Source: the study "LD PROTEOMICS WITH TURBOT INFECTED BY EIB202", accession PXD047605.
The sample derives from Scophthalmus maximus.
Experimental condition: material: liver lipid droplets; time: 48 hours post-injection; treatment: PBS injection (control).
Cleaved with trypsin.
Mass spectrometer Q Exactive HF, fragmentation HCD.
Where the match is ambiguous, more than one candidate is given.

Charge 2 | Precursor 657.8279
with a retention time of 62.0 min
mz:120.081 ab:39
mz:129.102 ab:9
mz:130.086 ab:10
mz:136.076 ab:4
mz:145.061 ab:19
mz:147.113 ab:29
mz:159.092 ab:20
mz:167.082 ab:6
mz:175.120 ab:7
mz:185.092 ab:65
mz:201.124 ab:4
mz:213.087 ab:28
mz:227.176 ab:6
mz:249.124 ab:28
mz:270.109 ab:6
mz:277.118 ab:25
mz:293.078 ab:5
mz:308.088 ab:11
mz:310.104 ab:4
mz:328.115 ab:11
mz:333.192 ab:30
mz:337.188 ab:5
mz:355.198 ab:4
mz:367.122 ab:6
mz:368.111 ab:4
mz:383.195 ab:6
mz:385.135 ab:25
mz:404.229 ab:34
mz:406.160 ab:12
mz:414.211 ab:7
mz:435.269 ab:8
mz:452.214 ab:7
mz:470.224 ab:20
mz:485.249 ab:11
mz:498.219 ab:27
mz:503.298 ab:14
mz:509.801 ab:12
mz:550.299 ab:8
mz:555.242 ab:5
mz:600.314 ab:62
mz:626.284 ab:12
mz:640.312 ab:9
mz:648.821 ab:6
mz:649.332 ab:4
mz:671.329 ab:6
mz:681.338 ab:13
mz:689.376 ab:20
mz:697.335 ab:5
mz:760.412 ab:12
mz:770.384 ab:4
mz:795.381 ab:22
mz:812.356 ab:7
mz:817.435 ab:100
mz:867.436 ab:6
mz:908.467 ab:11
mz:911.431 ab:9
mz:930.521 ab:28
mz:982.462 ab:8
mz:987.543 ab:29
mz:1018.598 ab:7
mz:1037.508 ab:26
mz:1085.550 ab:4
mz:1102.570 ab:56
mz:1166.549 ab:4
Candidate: DPN(+0.98)GIGAWVAWK (0.99)
Modifications: deamidation on N3; Chemical formula: C62H87N15O17; Monoisotopic mass: 1313.6404 Da; Matched intensity: 68%; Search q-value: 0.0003; Observed mass: 1313.641 Da; Stretches of unproven order: none
Interpreted peaks: 147.113 (y1), 333.192 (y2), 404.229 (y3), 503.298 (y4), 689.376 (y5), 760.412 (y6), 817.435 (y7), 930.521 (y8), 987.543 (y9), 1102.570 (y10), 600.314 (y11^2+), 213.087 (b2), 328.115 (b3), 385.135 (b4), 498.219 (b5), 555.242 (b6), 626.284 (b7), 812.356 (b8), 911.431 (b9), 982.462 (b10), 129.102 (y1-18), 130.086 (y1-17), 1085.550 (y10-17), 310.104 (b3-18), 367.122 (b4-18), 368.111 (b4-17), 185.092 (a2), 470.224 (a5), 648.821 (p-18^2+), 270.109 (internal PN(+0.98)G), 383.195 (internal PN(+0.98)GI), 414.211 (internal GAWV), 159.092 (immonium W)